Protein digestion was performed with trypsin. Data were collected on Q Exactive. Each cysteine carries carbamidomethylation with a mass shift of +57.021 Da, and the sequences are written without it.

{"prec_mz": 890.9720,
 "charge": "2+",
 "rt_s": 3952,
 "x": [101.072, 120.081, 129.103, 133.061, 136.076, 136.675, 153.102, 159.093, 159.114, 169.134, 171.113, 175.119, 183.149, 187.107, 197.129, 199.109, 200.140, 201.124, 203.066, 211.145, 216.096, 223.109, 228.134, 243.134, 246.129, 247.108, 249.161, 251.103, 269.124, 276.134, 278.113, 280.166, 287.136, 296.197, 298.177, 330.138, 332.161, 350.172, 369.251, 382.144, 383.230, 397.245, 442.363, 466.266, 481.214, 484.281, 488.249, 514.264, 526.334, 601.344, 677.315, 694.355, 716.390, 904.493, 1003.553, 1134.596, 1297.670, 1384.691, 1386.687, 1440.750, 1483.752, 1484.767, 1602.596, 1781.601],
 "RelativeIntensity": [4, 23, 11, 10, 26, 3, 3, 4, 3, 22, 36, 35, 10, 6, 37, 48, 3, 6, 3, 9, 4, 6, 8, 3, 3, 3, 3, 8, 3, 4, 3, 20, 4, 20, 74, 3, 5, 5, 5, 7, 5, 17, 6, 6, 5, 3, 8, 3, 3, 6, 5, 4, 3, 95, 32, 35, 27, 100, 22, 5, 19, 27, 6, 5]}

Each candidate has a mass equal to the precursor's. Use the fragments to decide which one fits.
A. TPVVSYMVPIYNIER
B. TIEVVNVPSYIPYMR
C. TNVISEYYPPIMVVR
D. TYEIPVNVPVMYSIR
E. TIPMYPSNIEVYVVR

A fits best. The counts of b and y ions that match are 12 for A, 1 for B, 2 for C, 1 for D and 1 for E.

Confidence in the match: 0.99
Fragment annotation: y_1 +R 175.12, y_5 694.36, y_7 +PI 904.49, y_8 +V 1003.55, y_9 +M 1134.60, y_10 +Y 1297.67, y_11 +S 1384.69, y_12 +V 1483.75, b_2 +TP 199.11, b_3 +V 298.18, b_4 +V 397.25, b_5 +S 484.28, y_2-NH3 287.14, y_4-NH3 514.26, y_5-NH3 677.32, b_3-H2O 280.17, b_5-H2O 466.27, a_2 171.11, a_4 369.25, internal VS-CO 159.11, internal PV-CO 169.13, internal PI-CO 183.15, internal VS 187.11, internal PV 197.13, internal NI-CO 200.14, internal PI 211.15, internal SY-CO 223.11, internal NI 228.13, internal IE 243.13, internal SY 251.10, internal YN 278.11, internal PVV 296.20, internal VSY-H2O 332.16, internal VSY 350.17, internal SYM 382.14, internal PVVS 383.23, internal VSYM 481.21, internal PIYN 488.25, imm. Y 136.08, y_12 13C 1484.77